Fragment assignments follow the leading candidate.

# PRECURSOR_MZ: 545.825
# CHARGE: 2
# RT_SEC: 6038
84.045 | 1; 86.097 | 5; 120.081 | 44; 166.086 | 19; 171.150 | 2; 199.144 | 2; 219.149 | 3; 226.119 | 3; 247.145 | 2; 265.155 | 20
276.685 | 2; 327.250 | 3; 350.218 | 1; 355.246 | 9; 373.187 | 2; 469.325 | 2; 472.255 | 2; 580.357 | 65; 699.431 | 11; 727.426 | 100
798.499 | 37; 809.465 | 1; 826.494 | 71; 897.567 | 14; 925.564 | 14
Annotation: y1 +F at 166.09 | y2 +V at 265.16 | b3 +RVV at 355.25 | b5 +PQ at 580.36 | b6 +F at 727.43 | b7 +V at 826.49 | b8 +V at 925.56 | y2-H2O at 247.15 | b7-NH3 at 809.47 | a3 at 327.25 | a6 at 699.43 | a7 at 798.50 | a8 at 897.57 | internal VV-CO at 171.15 | internal VV at 199.14 | internal PQ at 226.12 | internal PQF at 373.19 | internal VPQF at 472.26 | Q-NH3 immonium at 84.05 | F immonium at 120.08
Peptide: RVVPQFVVF (99%)
Cleavages seen: 5 of 8
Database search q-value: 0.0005
Source protein: Cytochrome b-c1 complex subunit 8 (UQCRQ, O14949)
Organism: Homo sapiens
Neutral mass: 1089.635 Da
Order not fixed by the main ion series: R1-V3, P4-Q5

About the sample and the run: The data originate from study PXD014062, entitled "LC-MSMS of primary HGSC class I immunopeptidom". Organism of origin: Homo sapiens. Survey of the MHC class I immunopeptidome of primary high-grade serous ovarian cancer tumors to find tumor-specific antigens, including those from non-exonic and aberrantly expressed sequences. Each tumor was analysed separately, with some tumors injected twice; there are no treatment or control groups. Sample details: material: ovarian tumor tissue; clinical group: high-grade serous ovarian carcinoma; extract: MHC class I immunoprecipitated peptides (W6/32). No digest: the peptides were measured without adding a protease. Spectra from Q Exactive HF.